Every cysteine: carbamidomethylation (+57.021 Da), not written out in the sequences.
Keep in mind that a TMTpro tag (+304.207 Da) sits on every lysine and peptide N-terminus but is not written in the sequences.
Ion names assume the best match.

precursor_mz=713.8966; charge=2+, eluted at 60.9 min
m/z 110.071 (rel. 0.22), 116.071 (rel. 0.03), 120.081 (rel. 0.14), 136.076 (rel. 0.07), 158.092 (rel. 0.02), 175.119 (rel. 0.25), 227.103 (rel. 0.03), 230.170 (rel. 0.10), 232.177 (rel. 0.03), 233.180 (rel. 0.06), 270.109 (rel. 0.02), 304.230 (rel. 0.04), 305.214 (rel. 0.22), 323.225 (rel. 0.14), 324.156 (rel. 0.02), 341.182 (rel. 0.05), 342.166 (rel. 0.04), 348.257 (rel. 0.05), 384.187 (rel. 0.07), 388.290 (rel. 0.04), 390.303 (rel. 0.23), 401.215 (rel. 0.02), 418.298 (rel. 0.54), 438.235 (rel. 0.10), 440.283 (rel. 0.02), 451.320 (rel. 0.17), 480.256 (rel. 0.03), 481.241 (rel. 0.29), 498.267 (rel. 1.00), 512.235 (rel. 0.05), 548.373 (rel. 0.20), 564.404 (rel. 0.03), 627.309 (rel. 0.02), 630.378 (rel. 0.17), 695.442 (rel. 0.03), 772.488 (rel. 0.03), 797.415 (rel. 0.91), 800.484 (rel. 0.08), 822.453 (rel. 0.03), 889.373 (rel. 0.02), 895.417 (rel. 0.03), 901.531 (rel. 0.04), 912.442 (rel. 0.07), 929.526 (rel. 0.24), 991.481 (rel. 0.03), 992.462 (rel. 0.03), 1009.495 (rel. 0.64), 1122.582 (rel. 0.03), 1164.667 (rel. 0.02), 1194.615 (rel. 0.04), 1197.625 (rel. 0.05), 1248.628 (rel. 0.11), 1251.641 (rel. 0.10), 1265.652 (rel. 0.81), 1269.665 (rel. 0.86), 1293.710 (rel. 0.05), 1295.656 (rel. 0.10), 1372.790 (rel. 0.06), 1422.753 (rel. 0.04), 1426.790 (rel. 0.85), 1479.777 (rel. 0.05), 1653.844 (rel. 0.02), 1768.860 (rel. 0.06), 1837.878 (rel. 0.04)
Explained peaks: y1 +R at 175.119; y3 +PE at 401.215; y4 +P at 498.267; y5 +E at 627.309; y7 +GL at 797.415; y8 +N[+0.9840] at 912.442; y9 +P at 1009.495; b1 +L at 418.298; b3 +PN[+0.9840] at 630.378; b5 +GL at 800.484; b6 +E at 929.526; y1-17 at 158.092; y3-17 at 384.187; y4-18 at 480.256; y4-17 at 481.241; y8-17 at 895.417; y9-18 at 991.481; y9-17 at 992.462; a1 at 390.303; a5 at 772.488; a6 at 901.531; prec at 1426.790; internal-EP at 227.103; internal-PN[+0.9840]G at 270.109; internal-EPP at 324.156; internal-PN[+0.9840]GLE at 512.235; whole tag at 305.214
Match: LPN[+0.9840]GLEPPER (firm)
Modified residues: deamidation on N3
Chemical formula: C57[13C]7H104N14[15N]2O20
Calculated mass: 1425.7788 Da
Mass error: -0.1 ppm
Bonds covered: 7 of 9
Order not fixed by the main ion series: G4-L5, P8-E9

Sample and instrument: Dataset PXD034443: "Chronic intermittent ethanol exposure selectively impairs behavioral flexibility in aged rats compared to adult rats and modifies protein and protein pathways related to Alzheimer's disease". Sampled organism(s): Rattus norvegicus. Recorded for this sample: material: hippocampus; time: aged (70 weeks old at start); tmt mix: ethanol gavage and water gavage rats; fraction: 17. Proteins were cut into peptides with trypsin. Instrument of acquisition: Q Exactive HF.